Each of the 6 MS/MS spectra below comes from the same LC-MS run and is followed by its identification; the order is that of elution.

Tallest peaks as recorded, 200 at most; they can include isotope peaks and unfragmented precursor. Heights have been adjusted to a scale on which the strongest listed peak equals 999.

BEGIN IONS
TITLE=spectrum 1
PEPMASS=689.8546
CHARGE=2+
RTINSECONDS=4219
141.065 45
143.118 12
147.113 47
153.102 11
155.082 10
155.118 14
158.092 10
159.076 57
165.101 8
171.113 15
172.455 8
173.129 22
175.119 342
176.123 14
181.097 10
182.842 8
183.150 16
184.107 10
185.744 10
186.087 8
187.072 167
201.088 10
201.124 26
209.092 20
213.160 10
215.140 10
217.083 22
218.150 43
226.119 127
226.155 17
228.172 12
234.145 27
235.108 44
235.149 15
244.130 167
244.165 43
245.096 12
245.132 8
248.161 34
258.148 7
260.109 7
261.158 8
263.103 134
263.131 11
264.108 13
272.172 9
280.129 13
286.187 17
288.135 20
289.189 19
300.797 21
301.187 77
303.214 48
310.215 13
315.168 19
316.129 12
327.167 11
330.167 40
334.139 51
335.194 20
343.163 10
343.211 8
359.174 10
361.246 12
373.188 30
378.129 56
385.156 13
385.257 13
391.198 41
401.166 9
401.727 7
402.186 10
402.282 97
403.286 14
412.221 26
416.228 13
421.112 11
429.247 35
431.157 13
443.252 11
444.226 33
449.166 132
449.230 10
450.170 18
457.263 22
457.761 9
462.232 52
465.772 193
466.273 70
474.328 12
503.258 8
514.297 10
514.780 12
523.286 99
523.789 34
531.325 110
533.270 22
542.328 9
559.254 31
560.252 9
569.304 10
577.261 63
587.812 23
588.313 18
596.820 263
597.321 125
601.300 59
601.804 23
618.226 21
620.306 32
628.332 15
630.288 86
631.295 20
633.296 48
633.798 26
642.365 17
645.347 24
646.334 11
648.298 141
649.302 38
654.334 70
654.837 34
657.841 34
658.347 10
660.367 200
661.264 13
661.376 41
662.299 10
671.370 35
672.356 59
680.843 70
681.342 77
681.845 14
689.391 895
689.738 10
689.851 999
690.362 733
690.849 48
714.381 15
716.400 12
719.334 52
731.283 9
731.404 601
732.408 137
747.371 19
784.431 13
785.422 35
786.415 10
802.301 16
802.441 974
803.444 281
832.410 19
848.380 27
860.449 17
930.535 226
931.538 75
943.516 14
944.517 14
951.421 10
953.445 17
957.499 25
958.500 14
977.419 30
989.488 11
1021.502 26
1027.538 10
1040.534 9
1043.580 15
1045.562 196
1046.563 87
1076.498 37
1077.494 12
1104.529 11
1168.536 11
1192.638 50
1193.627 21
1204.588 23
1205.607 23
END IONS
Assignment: ADFDKAAEEVKR, confident, 99%
Bonds covered: 11 of 11
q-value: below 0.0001
Residues whose order the peaks leave open: none
Fragment matches:
158.092	y1-NH3
159.076	a2
175.119	y1
176.123	y1 isotope
187.072	b2
201.088	int AE
228.172	int VK
235.108	int DF-CO
244.130	int DK
245.132	int DK isotope
263.103	int DF
264.108	int DF isotope
286.187	y2-NH3
303.214	y2
315.168	int DKA
316.129	b3-H2O
334.139	b3
378.129	int DFD
385.257	y3-NH3
391.198	int FDK
401.166	int AAEE
401.727	y7(2+)
402.282	y3
403.286	y3 isotope
431.157	b4-H2O
449.166	b4
450.170	b4 isotope
457.263	y8-NH3(2+)
457.761	y8-NH3(2+) isotope
462.232	int FDKA
465.772	y8(2+)
466.273	y8(2+) isotope
514.297	y4-NH3
523.286	y9(2+)
523.789	y9(2+) isotope
531.325	y4
559.254	b5-H2O
560.252	b5-H2O isotope
577.261	b5
587.812	y10-H2O(2+)
588.313	y10-H2O(2+) isotope
596.820	y10(2+)
597.321	y10(2+) isotope
620.306	a6
630.288	b6-H2O
631.295	b6-H2O isotope
648.298	b6
649.302	b6 isotope
654.334	y11(2+)
654.837	y11(2+) isotope
660.367	y5
661.376	y5 isotope
680.843	precursor-H2O(2+)
681.342	precursor-NH3(2+)
681.845	precursor-NH3(2+) isotope
689.851	precursor(2+)
714.381	y6-NH3
719.334	b7
731.404	y6
732.408	y6 isotope
784.431	y7-H2O
785.422	y7-NH3
802.441	y7
803.444	y7 isotope
848.380	b8
930.535	y8
931.538	y8 isotope
977.419	b9
1045.562	y9
1046.563	y9 isotope
1076.498	b10
1077.494	b10 isotope
1192.638	y10
1204.588	b11

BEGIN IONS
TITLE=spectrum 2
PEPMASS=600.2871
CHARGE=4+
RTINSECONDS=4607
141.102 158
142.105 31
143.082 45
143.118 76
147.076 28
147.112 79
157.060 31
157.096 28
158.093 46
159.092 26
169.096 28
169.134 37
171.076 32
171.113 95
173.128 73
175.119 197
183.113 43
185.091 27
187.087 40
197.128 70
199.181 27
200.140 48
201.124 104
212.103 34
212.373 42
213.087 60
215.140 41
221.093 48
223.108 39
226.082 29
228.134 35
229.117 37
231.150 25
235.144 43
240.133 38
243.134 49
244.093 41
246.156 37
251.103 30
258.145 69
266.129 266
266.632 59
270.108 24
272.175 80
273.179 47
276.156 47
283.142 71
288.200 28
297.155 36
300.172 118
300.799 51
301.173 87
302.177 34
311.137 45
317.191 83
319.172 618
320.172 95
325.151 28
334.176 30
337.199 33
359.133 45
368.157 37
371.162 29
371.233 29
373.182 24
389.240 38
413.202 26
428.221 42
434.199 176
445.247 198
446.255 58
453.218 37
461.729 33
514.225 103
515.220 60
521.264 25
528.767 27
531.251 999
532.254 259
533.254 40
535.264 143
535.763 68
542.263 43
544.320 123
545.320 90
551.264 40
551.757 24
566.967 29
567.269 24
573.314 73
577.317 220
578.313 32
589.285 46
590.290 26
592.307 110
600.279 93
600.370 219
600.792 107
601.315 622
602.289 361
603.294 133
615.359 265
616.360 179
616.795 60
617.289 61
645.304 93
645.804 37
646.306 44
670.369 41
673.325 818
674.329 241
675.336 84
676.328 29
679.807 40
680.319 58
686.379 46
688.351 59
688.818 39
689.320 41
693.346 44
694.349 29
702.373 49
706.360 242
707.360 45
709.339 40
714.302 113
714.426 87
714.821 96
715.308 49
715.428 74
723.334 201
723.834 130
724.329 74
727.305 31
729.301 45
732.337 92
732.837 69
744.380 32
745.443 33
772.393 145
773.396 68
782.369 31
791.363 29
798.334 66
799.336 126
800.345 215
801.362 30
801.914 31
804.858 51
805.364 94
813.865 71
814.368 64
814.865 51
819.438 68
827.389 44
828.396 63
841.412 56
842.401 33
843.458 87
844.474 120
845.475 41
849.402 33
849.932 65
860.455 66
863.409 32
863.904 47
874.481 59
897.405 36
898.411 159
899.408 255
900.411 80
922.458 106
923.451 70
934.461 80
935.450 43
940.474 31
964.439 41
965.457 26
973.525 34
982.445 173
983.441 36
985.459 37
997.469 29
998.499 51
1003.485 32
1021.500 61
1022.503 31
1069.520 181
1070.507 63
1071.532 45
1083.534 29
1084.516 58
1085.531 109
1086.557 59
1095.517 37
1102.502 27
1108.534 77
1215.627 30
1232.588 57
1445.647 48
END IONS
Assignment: KAHHDLGYFYGSSYVAAPDGSR, confident, 99%
Bonds covered: 17 of 21
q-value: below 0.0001
Residues whose order the peaks leave open: K1-A2, H4-D5, G7-Y8, G20-S21
Fragment matches:
141.102	int AP-CO
142.105	int AP-CO isotope
143.082	int AA
143.118	int LG-CO
158.093	y1-NH3
169.096	int AP
171.113	int LG
175.119	y1
183.113	b2-NH3
185.091	int PD-CO
200.140	b2
213.087	int PD
221.093	int GY
223.108	int SY-CO
229.117	b4-NH3(2+)
240.133	int AAP
251.103	int SY
266.129	y5(2+)
266.632	y5(2+) isotope
270.108	int PDG
283.142	int YF-CO
311.137	int YF
319.172	y3
320.172	y3 isotope
334.176	int LGY
337.199	b3
368.157	int GYF
434.199	y4
453.218	b8-NH3(2+)
461.729	b8(2+)
514.225	y5-NH3
531.251	y5
532.254	y5 isotope
533.254	y5 2nd isotope
535.264	b9(2+)
535.763	b9(2+) isotope
589.285	b5
590.290	b5 isotope
602.289	y6
603.294	y6 isotope
616.795	b10(2+)
645.304	b11(2+)
645.804	b11(2+) isotope
646.306	b11(2+) 2nd isotope
673.325	y7
674.329	y7 isotope
675.336	y7 2nd isotope
688.818	b12(2+)
689.320	b12(2+) isotope
702.373	b6
723.334	b13-H2O(2+)
723.834	b13-H2O(2+) isotope
724.329	b13-H2O(2+) 2nd isotope
732.337	b13(2+)
732.837	b13(2+) isotope
772.393	y8
773.396	y8 isotope
804.858	b14-H2O(2+)
805.364	b14-NH3(2+)
813.865	b14(2+)
814.368	b14(2+) isotope
814.865	b14(2+) 2nd isotope
863.409	b15(2+)
863.904	b15(2+) isotope
922.458	b8
935.450	y9
1069.520	b9
1232.588	b10
1445.647	b13-H2O
Probably mixed in: VPNSGKEEIEVAVQAAR [z=3] - b2 197.128, y2 246.156, y3 317.191, y5 544.320, y6 615.359, y7 714.426, b10 1083.534

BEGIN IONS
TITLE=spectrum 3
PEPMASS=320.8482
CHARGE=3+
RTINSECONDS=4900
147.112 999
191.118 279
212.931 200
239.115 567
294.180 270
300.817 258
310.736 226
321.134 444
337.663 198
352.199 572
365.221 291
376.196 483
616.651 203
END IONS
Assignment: THIPFAFK, confident, 99%
Bonds covered: 5 of 7
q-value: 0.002
Residues whose order the peaks leave open: T1-H2, P4-F5
Fragment matches:
147.112	y1
239.115	b2
294.180	y2
352.199	b3
365.221	y3

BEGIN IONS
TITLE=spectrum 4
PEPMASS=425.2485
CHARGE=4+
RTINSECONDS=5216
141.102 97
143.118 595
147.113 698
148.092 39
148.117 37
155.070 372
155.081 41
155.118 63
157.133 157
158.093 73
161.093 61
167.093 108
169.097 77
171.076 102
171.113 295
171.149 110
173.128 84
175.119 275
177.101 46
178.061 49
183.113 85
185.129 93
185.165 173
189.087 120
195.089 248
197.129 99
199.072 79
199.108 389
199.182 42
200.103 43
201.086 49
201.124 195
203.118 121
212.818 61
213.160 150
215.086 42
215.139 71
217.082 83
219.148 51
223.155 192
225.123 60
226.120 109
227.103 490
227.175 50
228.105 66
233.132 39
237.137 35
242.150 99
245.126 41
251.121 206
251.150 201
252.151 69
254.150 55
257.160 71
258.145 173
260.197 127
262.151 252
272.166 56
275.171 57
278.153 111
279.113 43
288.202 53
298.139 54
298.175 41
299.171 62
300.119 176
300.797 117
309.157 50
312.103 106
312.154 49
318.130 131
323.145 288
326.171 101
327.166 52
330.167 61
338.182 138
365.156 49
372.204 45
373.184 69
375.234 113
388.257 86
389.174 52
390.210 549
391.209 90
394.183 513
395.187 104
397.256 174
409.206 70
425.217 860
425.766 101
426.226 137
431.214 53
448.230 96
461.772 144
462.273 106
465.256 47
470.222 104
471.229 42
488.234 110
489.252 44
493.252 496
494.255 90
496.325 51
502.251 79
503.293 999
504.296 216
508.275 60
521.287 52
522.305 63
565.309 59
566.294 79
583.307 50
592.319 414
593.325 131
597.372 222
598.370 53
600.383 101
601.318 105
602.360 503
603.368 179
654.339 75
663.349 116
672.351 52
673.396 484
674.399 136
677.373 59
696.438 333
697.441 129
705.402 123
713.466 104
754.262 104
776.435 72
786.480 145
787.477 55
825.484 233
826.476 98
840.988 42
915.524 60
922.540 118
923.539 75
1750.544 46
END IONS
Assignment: GHQAVVLAPEVTVHIK, confident, 99%
Bonds covered: 14 of 15
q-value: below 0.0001
Residues whose order the peaks leave open: G1-H2
Fragment matches:
147.113	y1
148.117	y1 isotope
167.093	a2
195.089	b2
260.197	y2
298.139	int APE
299.171	int QAV
312.154	int EVT-H2O
323.145	b3
326.171	int PEV
330.167	int EVT
338.182	int TVH
394.183	b4
395.187	b4 isotope
397.256	y3
461.772	y8(2+)
462.273	y8(2+) isotope
465.256	a5
493.252	b5
494.255	b5 isotope
496.325	y4
592.319	b6
593.325	b6 isotope
597.372	y5
663.349	int PEVTVH
696.438	y6
697.441	y6 isotope
705.402	b7
776.435	b8
825.484	y7
922.540	y8
923.539	y8 isotope

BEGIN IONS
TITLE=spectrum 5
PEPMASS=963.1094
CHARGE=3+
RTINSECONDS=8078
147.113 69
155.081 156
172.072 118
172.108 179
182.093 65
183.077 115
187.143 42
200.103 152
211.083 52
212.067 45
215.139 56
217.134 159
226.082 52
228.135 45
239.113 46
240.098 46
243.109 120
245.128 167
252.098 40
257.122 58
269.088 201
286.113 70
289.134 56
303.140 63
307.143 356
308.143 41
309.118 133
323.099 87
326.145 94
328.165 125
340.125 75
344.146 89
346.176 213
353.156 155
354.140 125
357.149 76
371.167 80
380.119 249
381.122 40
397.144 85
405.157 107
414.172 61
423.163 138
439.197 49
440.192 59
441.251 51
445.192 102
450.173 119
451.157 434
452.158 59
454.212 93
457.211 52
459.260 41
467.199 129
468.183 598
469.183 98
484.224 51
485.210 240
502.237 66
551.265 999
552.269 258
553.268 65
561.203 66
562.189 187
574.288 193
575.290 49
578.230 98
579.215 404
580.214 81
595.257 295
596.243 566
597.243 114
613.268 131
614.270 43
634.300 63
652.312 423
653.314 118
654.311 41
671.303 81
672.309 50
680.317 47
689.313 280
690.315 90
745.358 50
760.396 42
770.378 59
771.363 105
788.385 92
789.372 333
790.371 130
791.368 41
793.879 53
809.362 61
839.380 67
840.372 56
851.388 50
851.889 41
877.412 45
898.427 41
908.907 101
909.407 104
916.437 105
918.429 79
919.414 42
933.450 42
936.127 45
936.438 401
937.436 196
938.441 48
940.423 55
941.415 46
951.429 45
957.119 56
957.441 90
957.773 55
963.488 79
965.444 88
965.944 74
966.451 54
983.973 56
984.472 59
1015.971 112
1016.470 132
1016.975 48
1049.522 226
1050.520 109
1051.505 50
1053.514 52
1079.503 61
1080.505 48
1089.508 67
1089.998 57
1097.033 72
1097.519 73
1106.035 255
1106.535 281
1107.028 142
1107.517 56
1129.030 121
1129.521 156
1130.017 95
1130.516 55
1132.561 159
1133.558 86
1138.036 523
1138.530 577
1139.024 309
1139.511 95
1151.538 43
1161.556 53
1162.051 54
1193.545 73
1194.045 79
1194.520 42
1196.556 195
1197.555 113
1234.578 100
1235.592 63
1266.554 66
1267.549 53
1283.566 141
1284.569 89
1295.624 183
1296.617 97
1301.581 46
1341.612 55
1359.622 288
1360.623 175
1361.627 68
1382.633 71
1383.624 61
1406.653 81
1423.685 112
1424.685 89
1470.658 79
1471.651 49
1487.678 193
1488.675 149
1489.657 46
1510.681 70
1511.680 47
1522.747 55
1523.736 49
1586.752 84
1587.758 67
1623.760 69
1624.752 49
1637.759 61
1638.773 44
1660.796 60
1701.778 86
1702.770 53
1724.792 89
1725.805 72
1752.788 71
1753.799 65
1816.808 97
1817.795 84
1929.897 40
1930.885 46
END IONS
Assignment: QAGNNQPFTLDDVQYM[+15.9949]IFHTPFC[+57.0215]K, confident, 99%
Bonds covered: 22 of 23
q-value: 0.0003
Residues whose order the peaks leave open: Q1-A2
Fragment matches:
147.113	y1
172.072	int GN
172.108	a2
182.093	b2-H2O
183.077	b2-NH3
187.143	int TL-CO
200.103	b2
215.139	int TL
217.134	int PF-CO
228.135	int VQ
239.113	b3-H2O
240.098	b3-NH3
243.109	int NQ
245.128	int PF
257.122	b3
286.113	int GNN
289.134	y2-H2O
307.143	y2
308.143	y2 isotope
328.165	int PFT-H2O
344.146	int LDD
346.176	int PFT
353.156	b4-H2O
354.140	b4-NH3
357.149	int NNQ
371.167	b4
405.157	int PFC[+57.0215]
414.172	int GNNQ
445.192	int TLDD
454.212	y3
459.260	int PFTL
467.199	b5-H2O
468.183	b5-NH3
469.183	b5-NH3 isotope
485.210	b5
551.265	y4
552.269	y4 isotope
553.268	y4 2nd isotope
574.288	int PFTLD
575.290	int PFTLD isotope
595.257	b6-H2O
596.243	b6-NH3
597.243	b6-NH3 isotope
613.268	b6
614.270	b6 isotope
634.300	y5-H2O
652.312	y5
653.314	y5 isotope
654.311	y5 2nd isotope
671.303	y10-H2O(2+)
680.317	y10(2+)
689.313	int PFTLDD
690.315	int PFTLDD isotope
771.363	y6-H2O
789.372	y6
790.371	y6 isotope
791.368	y6 2nd isotope
793.879	y12(2+)
839.380	b8-H2O
851.388	y13(2+)
851.889	y13(2+) isotope
908.907	y14(2+)
909.407	y14(2+) isotope
918.429	y7-H2O
919.414	y7-NH3
933.450	y15-CH4SO(2+)
936.438	y7
937.436	y7 isotope
938.441	y7 2nd isotope
940.423	b9-H2O
941.415	b9-NH3
957.441	precursor-NH3(3+)
957.773	precursor-NH3(3+) isotope
965.444	y15(2+)
965.944	y15(2+) isotope
966.451	y15(2+) 2nd isotope
983.973	y16-CH4SO(2+)
984.472	y16-CH4SO(2+) isotope
1015.971	y16(2+)
1016.470	y16(2+) isotope
1016.975	y16(2+) 2nd isotope
1049.522	y8
1050.520	y8 isotope
1053.514	b10-H2O
1089.508	y17(2+)
1106.035	y18-CH4SO(2+)
1106.535	y18-CH4SO(2+) isotope
1107.028	y18-CH4SO(2+) 2nd isotope
1129.030	y18-H2O(2+)
1132.561	y9-CH4SO
1133.558	y9-CH4SO isotope
1138.036	y18(2+)
1138.530	y18(2+) isotope
1139.024	y18(2+) 2nd isotope
1193.545	y19-NH3(2+)
1194.045	y19-NH3(2+) isotope
1196.556	y9
1197.555	y9 isotope
1283.566	b12-H2O
1284.569	b12-H2O isotope
1295.624	y10-CH4SO
1296.617	y10-CH4SO isotope
1301.581	b12
1341.612	y10-H2O
1359.622	y10
1360.623	y10 isotope
1361.627	y10 2nd isotope
1382.633	b13-H2O
1423.685	y11-CH4SO
1424.685	y11-CH4SO isotope
1470.658	y11-NH3
1471.651	y11-NH3 isotope
1487.678	y11
1488.675	y11 isotope
1510.681	b14-H2O
1511.680	b14-H2O isotope
1522.747	y12-CH4SO
1586.752	y12
1587.758	y12 isotope
1701.778	y13
1702.770	y13 isotope
1816.808	y14
1929.897	y15
1930.885	y15 isotope

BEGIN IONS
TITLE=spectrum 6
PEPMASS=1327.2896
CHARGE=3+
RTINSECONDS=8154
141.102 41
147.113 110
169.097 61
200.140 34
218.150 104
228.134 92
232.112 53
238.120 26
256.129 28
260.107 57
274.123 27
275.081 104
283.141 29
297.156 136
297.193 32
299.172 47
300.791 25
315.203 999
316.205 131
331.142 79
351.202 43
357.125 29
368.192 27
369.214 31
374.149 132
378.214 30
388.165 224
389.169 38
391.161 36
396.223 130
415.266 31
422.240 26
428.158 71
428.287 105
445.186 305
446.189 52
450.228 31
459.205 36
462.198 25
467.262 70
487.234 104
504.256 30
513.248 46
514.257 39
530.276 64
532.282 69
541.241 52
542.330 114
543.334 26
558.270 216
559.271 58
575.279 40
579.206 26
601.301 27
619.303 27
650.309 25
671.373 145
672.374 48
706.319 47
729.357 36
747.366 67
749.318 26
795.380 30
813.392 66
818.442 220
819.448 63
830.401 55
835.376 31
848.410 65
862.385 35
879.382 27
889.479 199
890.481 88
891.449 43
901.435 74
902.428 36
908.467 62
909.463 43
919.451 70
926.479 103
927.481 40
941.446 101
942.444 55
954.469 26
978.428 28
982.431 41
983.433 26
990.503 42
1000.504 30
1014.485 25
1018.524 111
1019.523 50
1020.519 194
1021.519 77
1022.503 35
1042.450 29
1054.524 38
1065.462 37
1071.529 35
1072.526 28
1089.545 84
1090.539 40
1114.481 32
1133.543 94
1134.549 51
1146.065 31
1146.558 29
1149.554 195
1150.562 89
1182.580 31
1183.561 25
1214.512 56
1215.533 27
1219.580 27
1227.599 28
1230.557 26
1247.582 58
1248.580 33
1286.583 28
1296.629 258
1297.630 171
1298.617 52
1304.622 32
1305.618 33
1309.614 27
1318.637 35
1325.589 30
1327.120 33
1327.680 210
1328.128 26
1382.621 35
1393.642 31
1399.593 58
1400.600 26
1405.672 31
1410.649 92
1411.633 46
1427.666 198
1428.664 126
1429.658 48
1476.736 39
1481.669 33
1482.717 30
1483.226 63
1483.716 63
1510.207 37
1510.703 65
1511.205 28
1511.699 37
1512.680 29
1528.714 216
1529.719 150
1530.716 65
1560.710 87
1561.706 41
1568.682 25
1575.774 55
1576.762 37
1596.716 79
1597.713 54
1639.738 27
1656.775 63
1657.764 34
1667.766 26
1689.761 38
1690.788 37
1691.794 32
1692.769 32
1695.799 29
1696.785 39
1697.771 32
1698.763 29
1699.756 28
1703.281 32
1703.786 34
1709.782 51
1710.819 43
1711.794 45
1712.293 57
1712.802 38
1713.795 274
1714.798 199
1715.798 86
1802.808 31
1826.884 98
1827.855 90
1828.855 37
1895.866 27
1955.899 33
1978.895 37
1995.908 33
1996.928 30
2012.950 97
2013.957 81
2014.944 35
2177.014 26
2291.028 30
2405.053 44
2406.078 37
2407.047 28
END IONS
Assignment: INC[+57.0215]VAPGTIYSQTAVDNYGELGQTMFEMAFENIPAK, confident, 99%
Bonds covered: 29 of 35
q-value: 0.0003
Residues whose order the peaks leave open: I1-N2, P6-T8, S11-Q12, A14-V15, N17-Y18
Fragment matches:
141.102	int AP-CO
147.113	y1
169.097	int AP
200.140	a2
218.150	y2
228.134	b2
232.112	int C[+57.0215]V-CO
238.120	int PGT-H2O
256.129	int PGT
260.107	int C[+57.0215]V
275.081	int NC[+57.0215]
297.193	y3-H2O
299.172	int LGQ
315.203	y3
316.205	y3 isotope
331.142	int C[+57.0215]VA
369.214	int PGTI
374.149	int NC[+57.0215]V
388.165	b3
389.169	b3 isotope
391.161	int FEN
396.223	int NIPA
428.287	y4
445.186	int NC[+57.0215]VA
446.189	int NC[+57.0215]VA isotope
462.198	int AFEN
487.234	b4
530.276	a5
541.241	b5-NH3
542.330	y5
543.334	y5 isotope
558.270	b5
559.271	b5 isotope
575.279	y10(2+)
671.373	y6
672.374	y6 isotope
795.380	b8-H2O
813.392	b8
818.442	y7
819.448	y7 isotope
889.479	y8
890.481	y8 isotope
908.467	b9-H2O
909.463	b9-H2O isotope
926.479	b9
927.481	b9 isotope
1020.519	y9
1021.519	y9 isotope
1071.529	b10-H2O
1072.526	b10-H2O isotope
1089.545	b10
1090.539	b10 isotope
1149.554	y10
1150.562	y10 isotope
1296.629	y11
1297.630	y11 isotope
1304.622	b12
1305.618	b12 isotope
1393.642	y25-H2O(2+)
1405.672	b13
1410.649	y12-NH3
1427.666	y12
1428.664	y12 isotope
1429.658	y12 2nd isotope
1528.714	y13
1529.719	y13 isotope
1530.716	y13 2nd isotope
1575.774	b15
1639.738	y14-NH3
1656.775	y14
1657.764	y14 isotope
1690.788	b16
1691.794	b16 isotope
1695.799	y15-H2O
1696.785	y15-NH3
1703.281	y31-NH3(2+)
1703.786	y31-NH3(2+) isotope
1711.794	y31(2+)
1712.293	y31(2+) isotope
1712.802	y31(2+) 2nd isotope
1713.795	y15
1714.798	y15 isotope
1715.798	y15 2nd isotope
1826.884	y16
1955.899	y17
1995.908	y18-NH3
1996.928	y18-NH3 isotope
2012.950	y18
2013.957	y18 isotope
2014.944	y18 2nd isotope
2405.053	y21

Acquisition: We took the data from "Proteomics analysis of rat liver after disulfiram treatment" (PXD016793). Sample origin: Rattus norvegicus. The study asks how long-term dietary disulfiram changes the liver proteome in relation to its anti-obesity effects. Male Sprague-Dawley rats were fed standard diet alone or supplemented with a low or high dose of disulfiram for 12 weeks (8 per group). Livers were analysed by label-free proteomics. Sample details: strain: Sprague-Dawley; material: liver; treatment: disulfiram; dose: 100 mg/kg body weight; medium: standard diet; time: 12 weeks. Enzymatic digestion was performed using trypsin. Instrument and fragmentation method: Q Exactive, HCD.